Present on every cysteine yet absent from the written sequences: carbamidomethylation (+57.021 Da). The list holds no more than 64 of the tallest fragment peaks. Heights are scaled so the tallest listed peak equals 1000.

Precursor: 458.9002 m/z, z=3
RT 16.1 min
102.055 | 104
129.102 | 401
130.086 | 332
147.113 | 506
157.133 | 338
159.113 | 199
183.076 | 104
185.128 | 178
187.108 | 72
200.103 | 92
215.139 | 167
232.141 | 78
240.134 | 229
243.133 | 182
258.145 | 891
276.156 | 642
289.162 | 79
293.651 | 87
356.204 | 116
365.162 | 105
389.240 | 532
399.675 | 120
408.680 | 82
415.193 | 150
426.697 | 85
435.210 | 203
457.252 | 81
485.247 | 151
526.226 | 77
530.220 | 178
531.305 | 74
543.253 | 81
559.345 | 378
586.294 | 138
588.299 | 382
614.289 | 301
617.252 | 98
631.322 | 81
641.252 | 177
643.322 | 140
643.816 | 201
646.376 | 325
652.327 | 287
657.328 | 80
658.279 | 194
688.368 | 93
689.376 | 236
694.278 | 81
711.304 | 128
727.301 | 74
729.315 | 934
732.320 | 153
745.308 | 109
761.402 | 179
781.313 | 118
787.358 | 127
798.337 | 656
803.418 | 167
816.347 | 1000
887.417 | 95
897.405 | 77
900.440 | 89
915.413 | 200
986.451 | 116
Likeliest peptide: AQREEDSVALEK (confident, 99%)
Mass error: +0.1 ppm | Cleavages seen: 11 of 11 | From protein: SLH domain-containing protein (KIW84_012805, A0A9D5BIE7) | Protein's organism: Pisum sativum | Neutral mass: 1373.679 Da
Peak assignments:
102.055 | 104 "Imm-E"
129.102 | 401 "y1-H2O"
130.086 | 332 "y1-NH3"
147.113 | 506 "y1"
157.133 | 338 "AL-CO internal"
159.113 | 199 "SV-CO internal"
183.076 | 104 "b2-NH3"
185.128 | 178 "AL internal"
187.108 | 72 "SV internal"
200.103 | 92 "b2"
215.139 | 167 "LE-CO internal"
232.141 | 78 "unknown"
240.134 | 229 "unknown"
243.133 | 182 "LE internal"
258.145 | 891 "y2-H2O"
276.156 | 642 "y2"
289.162 | 79 "unknown"
293.651 | 87 "unknown"
356.204 | 116 "b3"
365.162 | 105 "b6^2"
389.240 | 532 "y3"
399.675 | 120 "b7-H2O^2"
408.680 | 82 "b7^2"
415.193 | 150 "REE internal"
426.697 | 85 "unknown"
435.210 | 203 "unknown"
457.252 | 81 "a4"
485.247 | 151 "b4"
526.226 | 77 "unknown"
530.220 | 178 "REED internal"
531.305 | 74 "unknown"
543.253 | 81 "QREE internal"
559.345 | 378 "y5"
586.294 | 138 "a5"
588.299 | 382 "y10^2"
614.289 | 301 "b5"
617.252 | 98 "unknown"
631.322 | 81 "unknown"
641.252 | 177 "unknown"
643.322 | 140 "y11-H2O^2"
643.816 | 201 "y11-NH3^2"
646.376 | 325 "y6"
652.327 | 287 "y11^2"
657.328 | 80 "unknown"
658.279 | 194 "unknown"
688.368 | 93 "unknown"
689.376 | 236 "unknown"
694.278 | 81 "unknown"
711.304 | 128 "b6-H2O"
727.301 | 74 "unknown"
729.315 | 934 "b6"
732.320 | 153 "unknown"
745.308 | 109 "unknown"
761.402 | 179 "y7"
781.313 | 118 "unknown"
787.358 | 127 "unknown"
798.337 | 656 "b7-H2O"
803.418 | 167 "unknown"
816.347 | 1000 "b7"
887.417 | 95 "a8"
897.405 | 77 "b8-H2O"
900.440 | 89 "unknown"
915.413 | 200 "b8"
986.451 | 116 "b9"

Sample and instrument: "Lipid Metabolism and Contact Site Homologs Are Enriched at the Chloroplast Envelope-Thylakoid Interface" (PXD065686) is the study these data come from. Organism of origin: Lathyrus oleraceus. Conditions of this sample: material: chloroplast membrane fraction; extract: sucrose gradient membrane fraction, in-gel tryptic digest. Proteins were proteolysed with trypsin. MS instrument: Orbitrap Eclipse.